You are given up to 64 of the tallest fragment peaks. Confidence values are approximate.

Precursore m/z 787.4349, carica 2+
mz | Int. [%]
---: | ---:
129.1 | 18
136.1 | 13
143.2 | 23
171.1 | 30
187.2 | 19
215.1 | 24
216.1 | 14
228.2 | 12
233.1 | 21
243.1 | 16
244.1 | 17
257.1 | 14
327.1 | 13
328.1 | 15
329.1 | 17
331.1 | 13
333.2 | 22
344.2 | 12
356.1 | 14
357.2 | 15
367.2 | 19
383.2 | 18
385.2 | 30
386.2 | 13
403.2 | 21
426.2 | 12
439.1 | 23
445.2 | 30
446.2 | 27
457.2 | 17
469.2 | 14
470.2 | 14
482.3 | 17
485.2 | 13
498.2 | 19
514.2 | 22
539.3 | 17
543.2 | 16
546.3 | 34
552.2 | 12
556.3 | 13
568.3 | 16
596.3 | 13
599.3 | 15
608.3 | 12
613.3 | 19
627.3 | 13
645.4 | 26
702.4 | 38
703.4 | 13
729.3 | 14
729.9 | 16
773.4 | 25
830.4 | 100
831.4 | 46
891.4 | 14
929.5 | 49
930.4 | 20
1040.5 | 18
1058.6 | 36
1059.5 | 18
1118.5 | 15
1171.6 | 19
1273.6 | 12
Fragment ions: y3+ +LAK 331.1, y4+ +N 445.2, y5+ +T 546.3, y7+ +GV 702.4, y8+ +A 773.4, y9+ +G 830.4, y10+ +V 929.5, y11+ +E 1058.6, y12+ +L 1171.6, b2+ +GL 171.1, b4+ +MT 403.2, y1-H2O+ 129.1, y11-H2O+ 1040.5, b4-H2O+ 385.2, b5-H2O+ 498.2, a2+ 143.2, b6-H2O+ or y6-H2O+ 627.3, y6+ or b6+ 645.4, y7+ 13C 703.4, y9+ 13C 831.4, y10+ 13C 930.4, y11+ 13C 1059.5
First choice: GLMTLEVGAGVTNLAK
Posterior probability: 0.99
Other contenders: n/a
PTMs: none
Intensity explained: 49%
Cleavages seen: 10 of 15
From protein: DUF1400 domain-containing protein (Tery_2897, Q110K9)
Neutral mass: 1572.855 Da

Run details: Organism(s): Trichodesmium erythraeum IMS101. Sample conditions: strain: IMS101. Enzyme: trypsin. MS used: Orbitrap Fusion. Fragment m/z values are accurate only to about 0.5.